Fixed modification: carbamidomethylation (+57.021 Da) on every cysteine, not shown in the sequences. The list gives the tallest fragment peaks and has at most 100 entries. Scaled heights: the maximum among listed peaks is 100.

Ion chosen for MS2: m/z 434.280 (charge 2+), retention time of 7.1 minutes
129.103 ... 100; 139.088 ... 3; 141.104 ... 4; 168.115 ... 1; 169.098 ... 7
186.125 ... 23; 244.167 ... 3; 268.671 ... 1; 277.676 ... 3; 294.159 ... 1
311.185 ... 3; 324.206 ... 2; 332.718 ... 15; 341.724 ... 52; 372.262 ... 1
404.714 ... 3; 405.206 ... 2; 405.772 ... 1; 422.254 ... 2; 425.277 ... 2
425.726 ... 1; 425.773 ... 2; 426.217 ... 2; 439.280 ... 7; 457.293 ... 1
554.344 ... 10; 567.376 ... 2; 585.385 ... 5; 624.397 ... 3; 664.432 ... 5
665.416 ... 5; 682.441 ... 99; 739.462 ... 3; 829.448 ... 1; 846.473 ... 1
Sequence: GKPGRKPK, near certain
Mods: none
Calculated monoisotopic mass: 866.5450 Da
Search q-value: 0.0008
Protein match: Chromodomain-helicase-DNA-binding protein Mi-2 homolog isoform X1 (LOC113504594, A0A7E5WPT3)
Protein positions: 281-288
Protein's organism: Trichoplusia ni
Neutral mass: 866.545 Da
Residues the ladder does not order: G4-R5, P7-K8
Peak identities: y1-H2O 129.103, b2-H2O 168.115, b2-NH3 169.098, b2 186.125, y2 244.167, internal PGR 311.185, y6^2+ 341.724, y3 372.262, y7^2+ 405.772, p-H2O^2+ 425.277, p-NH3^2+ 425.773, internal KPGR 439.280, y5 585.385, b6 624.397, y6-NH3 665.416, y6 682.441

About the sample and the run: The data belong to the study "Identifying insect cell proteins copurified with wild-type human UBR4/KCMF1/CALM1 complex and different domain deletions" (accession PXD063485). The material is from Trichoplusia ni. The sample: strain: High Five cells; material: purified recombinant human UBR4/KCMF1/CALM1 complex with copurified insect proteins; extract: HisTrap affinity and size-exclusion purification. Digestion enzyme: trypsin. Fragmentation: HCD; instrument: Orbitrap Exploris 480.